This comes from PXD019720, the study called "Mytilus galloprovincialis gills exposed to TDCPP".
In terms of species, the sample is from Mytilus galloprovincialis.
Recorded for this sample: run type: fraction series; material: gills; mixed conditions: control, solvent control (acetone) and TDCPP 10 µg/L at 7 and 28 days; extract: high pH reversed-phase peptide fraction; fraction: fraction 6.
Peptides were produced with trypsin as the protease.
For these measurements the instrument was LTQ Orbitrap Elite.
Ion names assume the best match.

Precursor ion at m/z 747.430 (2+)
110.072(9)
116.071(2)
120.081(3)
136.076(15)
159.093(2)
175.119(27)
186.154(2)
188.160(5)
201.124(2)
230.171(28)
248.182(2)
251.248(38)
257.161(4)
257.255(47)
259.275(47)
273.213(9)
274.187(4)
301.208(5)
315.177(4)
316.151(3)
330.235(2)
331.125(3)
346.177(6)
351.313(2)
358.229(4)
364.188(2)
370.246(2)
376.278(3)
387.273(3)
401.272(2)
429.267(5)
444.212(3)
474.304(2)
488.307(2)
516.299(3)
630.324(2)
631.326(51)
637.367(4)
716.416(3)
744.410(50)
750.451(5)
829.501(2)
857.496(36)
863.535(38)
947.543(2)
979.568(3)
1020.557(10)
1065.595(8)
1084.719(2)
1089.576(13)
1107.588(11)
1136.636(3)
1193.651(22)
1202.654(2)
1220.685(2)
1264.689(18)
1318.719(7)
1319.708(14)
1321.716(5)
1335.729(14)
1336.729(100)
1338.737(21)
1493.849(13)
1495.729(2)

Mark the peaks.
- 175.12: y1 +R
- 274.19: y2 +V
- 387.27: y3 +L
- 474.30: y4 +S
- 637.37: y5 +Y
- 750.45: y6 +L
- 863.54: y7 +L
- 1065.60: y9 +SD
- 1136.64: y10 +A
- 1193.65: y11 +G
- 301.21: b1 +[TMT6plex]-A
- 358.23: b2 +G
- 429.27: b3 +A
- 516.30: b4 +S
- 631.33: b5 +D
- 744.41: b6 +L
- 857.50: b7 +L
- 1020.56: b8 +Y
- 1107.59: b9 +S
- 257.16: y2-17
- 370.25: y3-17
- 1089.58: b9-18
- 1202.65: b10-18
- 273.21: a1
- 330.24: a2
- 401.27: a3
- 488.31: a4
- 716.42: a6
- 829.50: a7
- 1493.85: parent
- 201.12: internal-SL
- 316.15: internal-SDL
- 331.13: internal-GASD
- 346.18: internal-LYS-18
- 364.19: internal-LYS
- 136.08: Y immonium
- 230.17: tag ion

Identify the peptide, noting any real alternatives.
[TMT6plex]-AGASDLLYSLVR 0.99

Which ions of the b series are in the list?
b1, b2, b3, b4, b5, b6, b7, b8 and b9.

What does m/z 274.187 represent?
Peak at m/z 274.187, assigned y2: the last 2 residues (VR), charge 1+.

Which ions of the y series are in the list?
y1, y2, y3, y4, y5, y6, y7, y9, y10 and y11.

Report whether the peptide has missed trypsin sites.
Count: 0.